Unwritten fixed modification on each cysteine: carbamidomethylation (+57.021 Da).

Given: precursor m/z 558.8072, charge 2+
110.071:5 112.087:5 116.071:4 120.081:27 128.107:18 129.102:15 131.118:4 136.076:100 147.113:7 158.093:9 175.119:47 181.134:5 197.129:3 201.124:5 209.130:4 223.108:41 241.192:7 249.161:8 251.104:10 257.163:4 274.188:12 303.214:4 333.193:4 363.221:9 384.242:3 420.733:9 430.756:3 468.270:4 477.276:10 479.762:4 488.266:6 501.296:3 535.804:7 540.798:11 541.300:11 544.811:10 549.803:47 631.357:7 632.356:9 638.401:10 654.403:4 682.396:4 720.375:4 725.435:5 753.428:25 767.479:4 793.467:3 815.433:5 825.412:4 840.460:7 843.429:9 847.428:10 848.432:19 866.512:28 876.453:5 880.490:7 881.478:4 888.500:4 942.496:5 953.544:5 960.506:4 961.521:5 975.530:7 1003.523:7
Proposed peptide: IN(deam)RAARCVR
Confidence: uncertain
Could also be: RRAACDLVR - outside chance
Another sequence also explains some of the peaks.
Precursor neutral mass: 1115.600 Da
What each peak is (top candidate): {"y1": 175.119, "precursor-H2O(2+)": 549.803, "y2": 274.188, "y1-NH3": 158.093, "b7": 843.429, "y8": 1003.523, "imm(R-NH3)": 112.087, "b8": 942.496, "a7": 815.433, "a2": 201.124, "b7-H2O": 825.412, "y7": 888.500, "y2-NH3": 257.163, "b6-H2O(2+)": 333.193}

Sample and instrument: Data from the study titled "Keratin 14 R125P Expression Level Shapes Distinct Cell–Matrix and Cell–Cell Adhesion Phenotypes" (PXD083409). The material is from Homo sapiens. The sample: material: integrin adhesion complexes from keratinocytes; time: 72 h culture; extract: DTBP-crosslinked integrin adhesion complex isolation, in-gel trypsin digestion. Proteins were digested with trypsin. The data come from Q Exactive HF.